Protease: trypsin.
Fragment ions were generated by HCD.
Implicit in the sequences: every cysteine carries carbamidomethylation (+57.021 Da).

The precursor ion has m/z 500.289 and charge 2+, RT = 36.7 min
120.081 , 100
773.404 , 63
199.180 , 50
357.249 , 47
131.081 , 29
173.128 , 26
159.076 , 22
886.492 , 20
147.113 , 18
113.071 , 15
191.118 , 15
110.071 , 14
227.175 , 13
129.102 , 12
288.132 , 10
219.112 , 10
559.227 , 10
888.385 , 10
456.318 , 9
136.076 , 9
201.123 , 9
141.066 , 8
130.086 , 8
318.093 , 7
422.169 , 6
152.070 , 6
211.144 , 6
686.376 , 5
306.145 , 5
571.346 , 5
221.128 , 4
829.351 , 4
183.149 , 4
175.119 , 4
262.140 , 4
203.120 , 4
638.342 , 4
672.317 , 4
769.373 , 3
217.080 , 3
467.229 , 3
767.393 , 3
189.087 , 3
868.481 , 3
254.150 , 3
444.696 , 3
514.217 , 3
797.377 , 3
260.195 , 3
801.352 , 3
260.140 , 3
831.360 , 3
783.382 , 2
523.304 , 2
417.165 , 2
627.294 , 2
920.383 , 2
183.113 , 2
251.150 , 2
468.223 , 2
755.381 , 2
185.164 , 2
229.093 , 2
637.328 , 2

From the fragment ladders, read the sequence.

From precursor m/z 500.289 and charge 2+, the neutral mass comes to 998.563 Da.

Reading from the C-terminal end, the y series starts at water plus a proton (19.018):
y1 147.113: +128.095 = K
y2 260.195: +113.082 = L/I
y3 357.249: +97.054 = P
y4 456.318: +99.069 = V
y5 571.346: +115.028 = D
y6 686.376: +115.030 = D
y7 773.404: +87.028 = S
y8 886.492: +113.088 = L/I
The last y ion falls 113.08 short of MH+, which corresponds to L/I

It matches ILSDDVPIK, which is 998.565 Da by calculation. Telling L from I takes more than these masses.

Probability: 99%
Ion assignments:
- y(7), 773.404
- a(2), 199.180
- y(3), 357.249
- y(8), 886.492
- y(1), 147.113
- b(2), 227.175
- y(1)-H2O, 129.102
- y(4), 456.318
- y(1)-NH3, 130.086
- internal-SDD, 318.093
- y(6), 686.376
- y(5), 571.346
- y(8)-H2O, 868.481
- y(2), 260.195